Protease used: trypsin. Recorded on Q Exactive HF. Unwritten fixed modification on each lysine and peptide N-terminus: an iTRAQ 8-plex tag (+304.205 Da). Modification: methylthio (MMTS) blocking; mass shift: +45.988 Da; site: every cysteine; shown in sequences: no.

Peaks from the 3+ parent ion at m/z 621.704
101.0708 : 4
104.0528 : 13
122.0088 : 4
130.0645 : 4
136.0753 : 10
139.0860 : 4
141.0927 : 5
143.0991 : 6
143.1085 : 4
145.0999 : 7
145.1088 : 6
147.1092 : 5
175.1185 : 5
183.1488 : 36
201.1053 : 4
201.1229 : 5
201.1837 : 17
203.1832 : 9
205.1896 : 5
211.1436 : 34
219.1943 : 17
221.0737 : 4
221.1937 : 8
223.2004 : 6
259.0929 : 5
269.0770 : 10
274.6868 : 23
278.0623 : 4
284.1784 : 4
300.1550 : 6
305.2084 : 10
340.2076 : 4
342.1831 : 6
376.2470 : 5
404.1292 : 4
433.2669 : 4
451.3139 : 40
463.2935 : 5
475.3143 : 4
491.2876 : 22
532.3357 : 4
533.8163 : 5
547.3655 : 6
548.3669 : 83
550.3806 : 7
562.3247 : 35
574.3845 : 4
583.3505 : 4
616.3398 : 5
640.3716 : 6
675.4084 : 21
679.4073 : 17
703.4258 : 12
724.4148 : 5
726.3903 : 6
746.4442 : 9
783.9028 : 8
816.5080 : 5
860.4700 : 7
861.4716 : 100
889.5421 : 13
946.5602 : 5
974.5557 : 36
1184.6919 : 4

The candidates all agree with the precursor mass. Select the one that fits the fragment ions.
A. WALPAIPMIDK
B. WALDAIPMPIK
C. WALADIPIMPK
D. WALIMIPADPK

Answer C: WALADIPIMPK.

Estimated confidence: very high
Assignments: {"y1": 451.3139, "y2": 548.3669, "y2 2+": 274.6868, "y3": 679.4073, "y3 2+": 340.2076, "y5": 889.5421, "b1": 491.2876, "b2": 562.3247, "b3": 675.4084, "b4": 746.4442, "b5": 861.4716, "b6": 974.5557, "b8": 1184.6919, "a1": 463.2935, "a6": 946.5602, "internal-IP-CO": 183.1488, "internal-IP": 211.1436, "internal-LAD": 300.1550, "internal-PIM": 342.1831, "immonium M": 104.0528, "tag ion": 305.2084}